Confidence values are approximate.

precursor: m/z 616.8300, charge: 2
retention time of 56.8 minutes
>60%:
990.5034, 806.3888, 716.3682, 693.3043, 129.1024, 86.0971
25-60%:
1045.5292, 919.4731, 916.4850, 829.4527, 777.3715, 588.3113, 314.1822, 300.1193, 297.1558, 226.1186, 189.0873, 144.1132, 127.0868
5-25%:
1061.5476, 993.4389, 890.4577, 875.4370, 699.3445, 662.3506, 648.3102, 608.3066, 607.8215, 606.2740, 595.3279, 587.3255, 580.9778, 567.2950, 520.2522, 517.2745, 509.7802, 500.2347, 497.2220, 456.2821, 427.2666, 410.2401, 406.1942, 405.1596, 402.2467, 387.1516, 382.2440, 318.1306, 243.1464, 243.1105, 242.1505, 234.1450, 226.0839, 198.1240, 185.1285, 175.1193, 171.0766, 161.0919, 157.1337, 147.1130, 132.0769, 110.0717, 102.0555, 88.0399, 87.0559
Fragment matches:
806.3888	y8
990.5034	y10
129.1024	y1-18
693.3043	y7
86.0971	immonium L/I
297.1558	b3-17
226.1186	b2-17
919.4731	y9
314.1822	b3
144.1132	a1
243.1464	b2
410.2401	b4-17
102.0555	immonium E
147.1130	y1
234.1450	y2
1061.5476	y11
606.2740	y6
607.8215	p-18^2
427.2666	b4
157.1337	internal AI-28
185.1285	internal AI
88.0399	immonium D
406.1942	y4
Peptide: (carb)-KAAIISAEGDSK
Certainty: firm
Other contenders: n/a
Formula: C51H89N15O20
Calculated monoisotopic mass: 1231.6408 Da
Mass error: +3.7 ppm
Backbone bonds with an ion: 9 of 11
Protein match: Prohibitin 1 (PHB1, P35232)
Protein positions: 208-219
Neutral mass: 1231.645 Da
Order not shown by the fragments: A7-E8, G9-D10

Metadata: The biological material was derived from Homo sapiens. Recorded for this sample: material: glioblastoma cell line cells. Fragmentation mode: HCD.